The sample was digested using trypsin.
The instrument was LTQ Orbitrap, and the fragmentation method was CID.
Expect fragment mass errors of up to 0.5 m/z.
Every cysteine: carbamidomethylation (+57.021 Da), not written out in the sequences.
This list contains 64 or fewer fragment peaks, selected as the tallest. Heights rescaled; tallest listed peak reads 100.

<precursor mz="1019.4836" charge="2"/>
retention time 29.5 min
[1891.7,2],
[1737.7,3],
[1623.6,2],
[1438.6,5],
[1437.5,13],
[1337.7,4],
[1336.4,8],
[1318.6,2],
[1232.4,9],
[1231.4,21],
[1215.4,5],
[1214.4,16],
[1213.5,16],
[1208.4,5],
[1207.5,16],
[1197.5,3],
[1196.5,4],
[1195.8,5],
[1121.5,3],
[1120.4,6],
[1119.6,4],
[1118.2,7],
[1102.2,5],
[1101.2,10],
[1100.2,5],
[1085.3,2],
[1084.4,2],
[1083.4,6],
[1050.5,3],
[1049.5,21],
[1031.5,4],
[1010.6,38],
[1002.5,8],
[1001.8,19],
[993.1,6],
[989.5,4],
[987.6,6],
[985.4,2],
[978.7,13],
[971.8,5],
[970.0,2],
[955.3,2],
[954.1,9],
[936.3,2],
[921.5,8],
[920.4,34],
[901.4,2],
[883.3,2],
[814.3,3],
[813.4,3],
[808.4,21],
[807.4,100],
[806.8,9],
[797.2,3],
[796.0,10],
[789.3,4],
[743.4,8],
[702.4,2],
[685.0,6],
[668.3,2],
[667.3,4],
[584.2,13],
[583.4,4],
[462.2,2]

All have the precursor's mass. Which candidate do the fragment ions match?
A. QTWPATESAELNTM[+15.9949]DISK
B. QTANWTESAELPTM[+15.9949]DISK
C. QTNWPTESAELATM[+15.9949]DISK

Selected: B, QTANWTESAELPTM[+15.9949]DISK.

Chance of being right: 0.99
Assignments:
* 462.2 = y4
* 584.2 = b5-NH3
* 685.0 = b6-NH3
* 702.4 = b6
* 789.3 = y7-H2O
* 807.4 = y7
* 808.4 = y7 isotope
* 813.4 = b7-H2O
* 901.4 = b8-NH3
* 920.4 = y8
* 921.5 = y8 isotope
* 989.5 = b9
* 1010.6 = precursor-H2O²⁺
* 1031.5 = y9-H2O
* 1049.5 = y9
* 1050.5 = y9 isotope
* 1101.2 = b10-NH3
* 1102.2 = b10-NH3 isotope
* 1118.2 = b10
* 1120.4 = y10
* 1121.5 = y10 isotope
* 1207.5 = y11
* 1208.4 = y11 isotope
* 1213.5 = b11-H2O
* 1214.4 = b11-NH3
* 1215.4 = b11-NH3 isotope
* 1231.4 = b11
* 1232.4 = b11 isotope
* 1318.6 = y12-H2O
* 1336.4 = y12
* 1437.5 = y13
* 1438.6 = y13 isotope
* 1623.6 = y14
* 1737.7 = y15